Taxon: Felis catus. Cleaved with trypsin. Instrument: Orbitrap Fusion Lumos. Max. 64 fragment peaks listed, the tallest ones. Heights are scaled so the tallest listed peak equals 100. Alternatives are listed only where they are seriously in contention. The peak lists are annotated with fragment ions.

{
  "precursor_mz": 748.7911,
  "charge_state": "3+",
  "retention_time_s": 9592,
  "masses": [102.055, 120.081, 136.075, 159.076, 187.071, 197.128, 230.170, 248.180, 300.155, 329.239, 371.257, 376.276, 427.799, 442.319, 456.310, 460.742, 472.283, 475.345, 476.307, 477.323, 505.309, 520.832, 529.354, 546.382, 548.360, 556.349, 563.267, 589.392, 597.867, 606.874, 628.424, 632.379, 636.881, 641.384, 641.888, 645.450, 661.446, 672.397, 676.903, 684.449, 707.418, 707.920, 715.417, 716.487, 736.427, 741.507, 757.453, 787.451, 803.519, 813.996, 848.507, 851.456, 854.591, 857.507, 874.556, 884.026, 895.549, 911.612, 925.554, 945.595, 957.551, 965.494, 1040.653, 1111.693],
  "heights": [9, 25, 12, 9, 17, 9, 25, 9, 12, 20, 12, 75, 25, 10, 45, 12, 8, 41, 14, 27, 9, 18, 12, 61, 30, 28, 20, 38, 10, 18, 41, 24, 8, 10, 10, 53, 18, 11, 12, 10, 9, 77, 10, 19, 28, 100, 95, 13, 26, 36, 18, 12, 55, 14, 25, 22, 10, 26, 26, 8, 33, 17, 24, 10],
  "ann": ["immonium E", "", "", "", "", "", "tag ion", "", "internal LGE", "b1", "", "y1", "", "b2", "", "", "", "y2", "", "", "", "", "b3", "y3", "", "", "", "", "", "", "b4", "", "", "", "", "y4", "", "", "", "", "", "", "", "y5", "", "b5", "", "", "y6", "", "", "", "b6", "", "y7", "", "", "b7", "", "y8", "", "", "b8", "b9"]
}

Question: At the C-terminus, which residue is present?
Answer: Lysine, K.

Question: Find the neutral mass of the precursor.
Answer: 2243.351 Da, from (m/z − 1.00728) × 3.

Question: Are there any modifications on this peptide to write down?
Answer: Yes. To report: a TMT 6/10/11-plex tag on the N-terminus and a TMT 6/10/11-plex tag on K19.

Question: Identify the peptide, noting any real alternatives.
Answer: [+229.1629]-VISVILGEATSAASAVAVK[+229.1629]
Confidence in the match: very high

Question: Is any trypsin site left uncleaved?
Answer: No, none.

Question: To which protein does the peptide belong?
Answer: Single-pass membrane protein with coiled-coil domains 3 (SMCO3, A0ABI7ZVH3), residues 116 to 134.